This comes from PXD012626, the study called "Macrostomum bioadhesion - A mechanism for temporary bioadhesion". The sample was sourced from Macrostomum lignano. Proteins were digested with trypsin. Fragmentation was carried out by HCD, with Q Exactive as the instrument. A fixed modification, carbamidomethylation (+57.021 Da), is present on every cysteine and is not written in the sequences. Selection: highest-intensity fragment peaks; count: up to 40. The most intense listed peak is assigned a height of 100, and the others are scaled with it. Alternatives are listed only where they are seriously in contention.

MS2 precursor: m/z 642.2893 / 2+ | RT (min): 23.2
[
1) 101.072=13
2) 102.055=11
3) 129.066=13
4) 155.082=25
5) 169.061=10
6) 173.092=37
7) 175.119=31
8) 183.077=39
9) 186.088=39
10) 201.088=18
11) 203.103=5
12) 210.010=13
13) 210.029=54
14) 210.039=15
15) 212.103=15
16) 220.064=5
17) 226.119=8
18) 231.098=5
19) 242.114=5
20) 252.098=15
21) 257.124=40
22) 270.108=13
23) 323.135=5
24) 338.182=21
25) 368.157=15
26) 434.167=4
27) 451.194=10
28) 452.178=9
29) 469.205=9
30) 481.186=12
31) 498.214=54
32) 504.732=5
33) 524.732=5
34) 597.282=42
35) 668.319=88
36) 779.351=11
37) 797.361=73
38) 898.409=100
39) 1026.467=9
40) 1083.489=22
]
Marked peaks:
y7	898.409
y5	668.319
y6	797.361
y3	498.214
y4	597.282
internal-AGQ	257.124
internal-GQ	186.088
b2-H2O	183.077
a2	173.092
y1	175.119
y9	1083.489
y2	338.182
b2	201.088
b4-H2O	368.157
imm Q	101.072
internal-AG	129.066
y3-NH3	481.186
a1	102.055
y6-H2O	779.351
y8	1026.467
b5-H2O	469.205
y8-H2O^2	504.732
internal-TE	231.098
internal-TE-CO	203.103
Putative peptide: EAGQTEAVCYR
Chance of being right: 99%
PTMs: only the fixed ones
Elemental formula: C52H82N16O20S
Bond coverage: 9 of 10